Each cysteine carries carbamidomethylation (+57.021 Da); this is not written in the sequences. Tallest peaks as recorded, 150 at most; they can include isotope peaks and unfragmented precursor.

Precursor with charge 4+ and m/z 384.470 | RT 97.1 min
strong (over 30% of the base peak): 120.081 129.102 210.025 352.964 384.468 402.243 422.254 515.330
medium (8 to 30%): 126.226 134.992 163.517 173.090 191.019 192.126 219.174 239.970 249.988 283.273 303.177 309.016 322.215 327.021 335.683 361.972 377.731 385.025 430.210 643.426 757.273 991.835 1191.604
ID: SKFESLAEKLVQR (90%)
Molecular formula: C68H115N19O21 | Matched intensity: 38% | Backbone bonds with an ion: 5 of 12 | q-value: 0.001 | Observed mass: 1533.851 Da | Residues the ladder does not order: S1-L6, A7-E8, Q12-R13
Assignments: immonium F at 120.08; y2 at 303.18; y5^2 at 322.22; y6-18^2 at 377.73; prec^4 at 384.47; y3 at 402.24; y7^2 at 422.25; y4 at 515.33; y5 at 643.43

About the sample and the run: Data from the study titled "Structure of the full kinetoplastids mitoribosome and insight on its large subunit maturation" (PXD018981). Organisms in this study: Leishmania tarentolae and Trypanosoma cruzi cruzi. Enzyme used for proteolysis: trypsin. Mass spectrometer: Q Exactive.